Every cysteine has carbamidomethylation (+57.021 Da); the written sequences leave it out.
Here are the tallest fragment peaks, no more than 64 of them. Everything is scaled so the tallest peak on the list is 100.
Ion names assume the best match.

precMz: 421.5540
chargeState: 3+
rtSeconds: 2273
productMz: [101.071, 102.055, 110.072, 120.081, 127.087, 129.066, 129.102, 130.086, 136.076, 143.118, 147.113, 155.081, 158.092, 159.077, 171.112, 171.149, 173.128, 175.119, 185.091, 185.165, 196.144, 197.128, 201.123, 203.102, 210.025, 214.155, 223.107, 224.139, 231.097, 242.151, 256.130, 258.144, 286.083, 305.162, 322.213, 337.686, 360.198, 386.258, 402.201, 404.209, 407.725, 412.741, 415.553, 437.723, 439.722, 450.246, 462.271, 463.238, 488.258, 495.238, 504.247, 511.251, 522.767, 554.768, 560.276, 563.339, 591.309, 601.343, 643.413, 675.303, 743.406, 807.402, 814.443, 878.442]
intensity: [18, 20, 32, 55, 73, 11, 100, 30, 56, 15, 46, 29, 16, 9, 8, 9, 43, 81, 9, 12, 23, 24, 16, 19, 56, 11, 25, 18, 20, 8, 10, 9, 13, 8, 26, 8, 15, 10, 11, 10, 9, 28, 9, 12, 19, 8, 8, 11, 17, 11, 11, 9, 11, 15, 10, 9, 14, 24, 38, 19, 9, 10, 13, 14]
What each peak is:
| m/z | ion |
|---|---|
| 175.119 | y(1) +R |
| 560.276 | y(4) +EQQ |
| 675.303 | y(5) +D |
| 402.201 | y(6)++ +K |
| 437.723 | y(7)++ +A |
| 511.251 | y(8)++ +F |
| 242.151 | b(2) +QL |
| 158.092 | y(1)-NH3 |
| 224.139 | b(2)-H2O |
| 101.071 | a(1) |
| 214.155 | a(2) |
| 415.553 | parent-H2O+++ |
| 102.055 | immonium E |
| 120.081 | immonium F |
Top hit: QLFAKDEQQR
Confidence: secure
Lower-ranked matches: none close
Molecular formula: C54H87N17O18 | Cleavages seen: 6 of 9 | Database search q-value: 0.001 | Species: Mus musculus | Measured neutral mass: 1261.640 Da

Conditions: Organism(s): Mus musculus. The sample: genotype: wild type; material: bladder; extract: integral membrane fraction (carbonate-extracted); time: adult. Enzyme: trypsin.